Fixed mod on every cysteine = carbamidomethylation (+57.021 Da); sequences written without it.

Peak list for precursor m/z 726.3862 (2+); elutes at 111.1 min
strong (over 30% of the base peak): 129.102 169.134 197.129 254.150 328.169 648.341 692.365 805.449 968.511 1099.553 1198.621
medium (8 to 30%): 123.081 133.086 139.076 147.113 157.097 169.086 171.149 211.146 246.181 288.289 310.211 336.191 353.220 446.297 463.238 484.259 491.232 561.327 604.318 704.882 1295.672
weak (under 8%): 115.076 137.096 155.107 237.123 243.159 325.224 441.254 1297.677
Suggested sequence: (+43.01)-LPVMYLMDSIVK (99%)
PTMs: carbamylation on the N-terminus
Chemical formula: C66H110N14O18S2
Precursor mass error: +1.0 ppm
Share of listed intensity explained: 80%
Backbone bonds with an ion: 10 of 11
From protein: Pre-mRNA cleavage complex 2 protein Pcf11 (PCF11, O94913)
Position in protein: 71-82
Organism: Homo sapiens
Order not shown by the fragments: S9-I10
Annotation:
129.10  a1
147.11  y1
157.10  b1
169.13  PV-CO internal
197.13  PV internal
246.18  y2
254.15  b2
325.22  a3
328.17  PVM internal
353.22  b3
446.30  y4
484.26  b4
491.23  PVMY internal
561.33  y5
604.32  PVMYL internal
648.34  y11 2+
692.37  y6
805.45  y7
968.51  y8
1099.55  y9
1198.62  y10
1295.67  y11

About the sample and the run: This sample is of Homo sapiens origin. Conditions of this sample: strain: U2OS; treatment: hydroxyurea; time: 2 h; extract: His10-SUMO-2 conjugate purification (denaturing). Cleavage enzyme: trypsin. Fragmentation used: HCD.